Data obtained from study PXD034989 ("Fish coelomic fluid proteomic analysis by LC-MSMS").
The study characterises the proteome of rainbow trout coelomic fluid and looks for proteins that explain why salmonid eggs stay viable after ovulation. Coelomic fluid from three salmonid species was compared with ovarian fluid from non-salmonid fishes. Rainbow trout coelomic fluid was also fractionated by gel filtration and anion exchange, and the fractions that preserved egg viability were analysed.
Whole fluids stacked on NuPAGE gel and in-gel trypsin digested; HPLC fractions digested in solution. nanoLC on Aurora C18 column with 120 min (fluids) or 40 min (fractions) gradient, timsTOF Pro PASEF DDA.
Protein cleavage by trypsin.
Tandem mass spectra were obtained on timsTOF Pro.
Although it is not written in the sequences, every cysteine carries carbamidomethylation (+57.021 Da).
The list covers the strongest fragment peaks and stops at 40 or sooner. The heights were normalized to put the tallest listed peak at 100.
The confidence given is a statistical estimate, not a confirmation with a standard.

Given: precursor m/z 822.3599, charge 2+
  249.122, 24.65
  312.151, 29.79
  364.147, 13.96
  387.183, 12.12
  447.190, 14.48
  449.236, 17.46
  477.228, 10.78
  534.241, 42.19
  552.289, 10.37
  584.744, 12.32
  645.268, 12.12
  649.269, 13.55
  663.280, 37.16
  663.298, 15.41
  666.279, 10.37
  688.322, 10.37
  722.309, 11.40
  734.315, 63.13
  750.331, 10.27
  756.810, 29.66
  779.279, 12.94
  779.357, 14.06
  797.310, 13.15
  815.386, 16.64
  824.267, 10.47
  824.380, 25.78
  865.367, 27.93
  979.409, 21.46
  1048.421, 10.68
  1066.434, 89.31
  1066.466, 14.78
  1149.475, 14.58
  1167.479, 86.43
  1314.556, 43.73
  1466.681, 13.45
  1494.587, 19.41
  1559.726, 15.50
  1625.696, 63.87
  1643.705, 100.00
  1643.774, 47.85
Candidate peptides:
1) ISEFTSNMAEEEEK: 99%
PTMs: none; Elemental formula: C68H106N16O29S; Calculated mass: 1642.7032 Da; Precursor error: +1.2 ppm; Explained intensity: 68%; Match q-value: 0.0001; Order not fixed by the main ion series: I1-S2, E11-K14
Peak assignments: int. FT at 249.122, b3-H2O at 312.151, int. SEF at 364.147, y3-H2O at 387.183, a4 at 449.236, b4 at 477.228, y4 at 534.241, y5-H2O at 645.268, y11-NH3^2 at 649.269, y5 at 663.280, y12^2 at 722.309, y6 at 734.315, y13-H2O^2 at 756.810, b7 at 779.357, y7 at 865.367, y8 at 979.409, y9-H2O at 1048.421, y9 at 1066.434, y10-H2O at 1149.475, y10 at 1167.479, y11 at 1314.556, precursor at 1643.705